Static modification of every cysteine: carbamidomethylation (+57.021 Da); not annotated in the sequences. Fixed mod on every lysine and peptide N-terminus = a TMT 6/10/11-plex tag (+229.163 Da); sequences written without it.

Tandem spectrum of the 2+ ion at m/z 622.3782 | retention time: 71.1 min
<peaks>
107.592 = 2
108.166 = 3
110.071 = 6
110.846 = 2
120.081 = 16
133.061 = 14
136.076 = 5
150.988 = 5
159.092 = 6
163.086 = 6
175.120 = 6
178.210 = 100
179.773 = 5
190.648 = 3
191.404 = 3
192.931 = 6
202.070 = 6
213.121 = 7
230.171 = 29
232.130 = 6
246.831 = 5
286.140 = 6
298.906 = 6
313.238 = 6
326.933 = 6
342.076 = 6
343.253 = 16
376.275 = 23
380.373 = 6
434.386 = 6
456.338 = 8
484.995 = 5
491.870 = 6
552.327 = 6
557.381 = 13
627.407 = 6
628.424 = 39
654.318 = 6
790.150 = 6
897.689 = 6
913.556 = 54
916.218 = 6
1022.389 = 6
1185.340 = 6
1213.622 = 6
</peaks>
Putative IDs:
- LITAIGDVVN (secure)
Formula: C53[13C]4H99N12[15N]O17
Calculated monoisotopic mass: 1242.7386 Da
Precursor mass error: +2.6 ppm
Cleavages seen: 7 of 9
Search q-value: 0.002
Observed mass: 1242.742 Da
Interpreted peaks: y(1) 133.061, cleaved tag 230.171, y(2) 232.130, int. IGD 286.140, b(1) 343.253, b(2) 456.338, b(3) 557.381, b(4) 628.424, b(7) 913.556

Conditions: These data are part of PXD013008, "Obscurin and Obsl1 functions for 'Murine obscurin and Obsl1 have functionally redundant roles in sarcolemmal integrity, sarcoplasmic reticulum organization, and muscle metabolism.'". Organism: Mus musculus. Sample conditions: run type: fraction series; material: tibialis anterior muscle. The enzyme used for digestion was trypsin. Spectra were recorded on LTQ Orbitrap Elite using HCD fragmentation.